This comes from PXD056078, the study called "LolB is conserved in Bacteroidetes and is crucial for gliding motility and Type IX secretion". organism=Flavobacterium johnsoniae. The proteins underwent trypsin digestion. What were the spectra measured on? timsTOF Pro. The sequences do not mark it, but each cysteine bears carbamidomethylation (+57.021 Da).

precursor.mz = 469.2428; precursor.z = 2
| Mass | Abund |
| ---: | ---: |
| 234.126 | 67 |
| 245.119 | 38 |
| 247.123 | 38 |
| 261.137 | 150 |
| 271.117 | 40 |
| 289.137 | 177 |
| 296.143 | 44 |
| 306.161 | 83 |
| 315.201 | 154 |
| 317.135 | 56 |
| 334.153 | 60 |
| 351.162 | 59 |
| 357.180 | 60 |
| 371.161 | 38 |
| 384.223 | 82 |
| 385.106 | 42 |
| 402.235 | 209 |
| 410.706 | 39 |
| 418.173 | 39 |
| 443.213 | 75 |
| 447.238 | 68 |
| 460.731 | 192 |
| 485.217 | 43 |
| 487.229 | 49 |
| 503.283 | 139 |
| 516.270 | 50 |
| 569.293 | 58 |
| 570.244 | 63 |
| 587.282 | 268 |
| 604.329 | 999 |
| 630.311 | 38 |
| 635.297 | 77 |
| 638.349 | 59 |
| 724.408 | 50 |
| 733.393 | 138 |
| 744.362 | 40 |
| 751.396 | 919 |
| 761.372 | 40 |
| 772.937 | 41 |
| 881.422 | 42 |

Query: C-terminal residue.
Lysine [K].

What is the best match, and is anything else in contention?
WFTTSPAK
Probability: 0.99

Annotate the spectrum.
y6 = 604.33 | y7 = 751.40 | y4 = 402.24 | precursor-17^2+ = 460.73 | y3 = 315.20 | y5 = 503.28 | y7-18 = 733.39 | a2 = 306.16 | y4-18 = 384.22 | b2 = 334.15